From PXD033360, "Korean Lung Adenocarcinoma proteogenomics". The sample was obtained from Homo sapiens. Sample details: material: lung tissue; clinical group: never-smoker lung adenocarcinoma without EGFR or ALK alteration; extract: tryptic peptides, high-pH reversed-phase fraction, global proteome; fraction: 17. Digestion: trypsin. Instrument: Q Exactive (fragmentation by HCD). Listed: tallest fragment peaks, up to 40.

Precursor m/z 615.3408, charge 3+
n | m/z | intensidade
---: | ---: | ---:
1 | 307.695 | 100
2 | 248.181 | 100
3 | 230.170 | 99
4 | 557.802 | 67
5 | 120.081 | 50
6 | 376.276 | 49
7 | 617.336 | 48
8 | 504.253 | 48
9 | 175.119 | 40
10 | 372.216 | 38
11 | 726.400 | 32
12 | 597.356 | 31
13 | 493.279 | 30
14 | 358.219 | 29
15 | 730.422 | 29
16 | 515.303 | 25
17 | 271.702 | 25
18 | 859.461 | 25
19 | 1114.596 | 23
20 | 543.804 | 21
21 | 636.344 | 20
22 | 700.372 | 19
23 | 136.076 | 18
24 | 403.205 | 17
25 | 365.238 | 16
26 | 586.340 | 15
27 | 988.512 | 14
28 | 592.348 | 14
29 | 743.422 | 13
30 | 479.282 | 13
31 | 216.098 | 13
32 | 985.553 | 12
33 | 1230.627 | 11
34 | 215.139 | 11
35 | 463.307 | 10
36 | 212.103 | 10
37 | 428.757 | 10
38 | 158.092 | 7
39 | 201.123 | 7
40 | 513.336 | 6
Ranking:
1) [TMT6plex]-RLDELEELLTNNR: confident, 99%
Modifications: a TMT 6/10/11-plex tag on the N-terminus
Molecular formula: C75[13C]4H135N22[15N]O27
Precursor error: +0.2 ppm
Intensity explained: 61%
Cleavages seen: 9 of 12
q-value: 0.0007
Protein: NADH dehydrogenase [ubiquinone] iron-sulfur protein 2, mitochondrial (NDUFS2, O75306)
Residues: 254-266
Protein's organism: Homo sapiens
Specificity: one end was not made by the enzyme
Order not shown by the fragments: R1-D3
Interpreted peaks:
b3++: 307.695
whole tag: 230.170
b7++: 557.802
y5: 617.336
y4: 504.253
y1: 175.119
b4++: 372.216
b4-NH3: 726.400
b3-NH3: 597.356
b6++: 493.279
y6: 730.422
y7: 859.461
b7: 1114.596
y3: 403.205
y8: 988.512
b4: 743.422
int. TN: 216.098
b6: 985.553
y10: 1230.627
int. LT: 215.139
b5++: 428.757
y1-NH3: 158.092